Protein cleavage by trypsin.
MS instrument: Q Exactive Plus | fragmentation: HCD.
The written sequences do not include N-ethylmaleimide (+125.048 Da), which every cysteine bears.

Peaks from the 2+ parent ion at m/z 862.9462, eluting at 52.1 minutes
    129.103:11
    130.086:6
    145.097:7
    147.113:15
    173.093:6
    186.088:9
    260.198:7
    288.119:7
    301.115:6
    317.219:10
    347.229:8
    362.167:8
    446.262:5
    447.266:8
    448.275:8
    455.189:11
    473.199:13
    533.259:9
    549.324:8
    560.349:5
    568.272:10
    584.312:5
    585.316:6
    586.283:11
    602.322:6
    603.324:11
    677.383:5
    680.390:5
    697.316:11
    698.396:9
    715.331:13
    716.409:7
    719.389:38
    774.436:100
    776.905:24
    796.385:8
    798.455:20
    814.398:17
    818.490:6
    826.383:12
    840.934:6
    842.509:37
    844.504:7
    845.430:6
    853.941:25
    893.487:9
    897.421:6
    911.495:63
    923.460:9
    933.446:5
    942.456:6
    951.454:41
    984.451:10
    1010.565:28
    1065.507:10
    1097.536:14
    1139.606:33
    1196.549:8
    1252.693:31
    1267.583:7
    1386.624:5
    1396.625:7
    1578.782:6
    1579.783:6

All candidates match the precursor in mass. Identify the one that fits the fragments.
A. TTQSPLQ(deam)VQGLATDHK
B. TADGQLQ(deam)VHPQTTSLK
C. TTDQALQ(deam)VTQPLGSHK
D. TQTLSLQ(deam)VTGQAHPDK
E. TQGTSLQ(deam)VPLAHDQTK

(B)
How many b and y ions match? 2 for A, 21 for B, 2 for C, 2 for D and 2 for E.

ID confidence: 0.99
Peak assignments:
147.113  y1 +K
260.198  y2 +L
347.229  y3 +S
448.275  y4 +T
549.324  y5 +T
677.383  y6 +Q
774.436  y7 +P
911.495  y8 +H
1010.565  y9 +V
1139.606  y10 +Q(deam)
1252.693  y11 +L
719.389  y13(2+) +GQ
776.905  y14(2+) +D
173.093  b2 +TA
288.119  b3 +D
473.199  b5 +GQ
586.283  b6 +L
715.331  b7 +Q(deam)
814.398  b8 +V
951.454  b9 +H
1578.782  b15
129.103  y1-H2O
130.086  y1-NH3
893.487  y8-H2O
455.189  b5-H2O
568.272  b6-H2O
697.316  b7-H2O
796.385  b8-H2O
933.446  b9-H2O
145.097  a2
923.460  a9
853.941  precursor-H2O(2+)
186.088  int(GQ)
301.115  int(DGQ)
1579.783  b15+i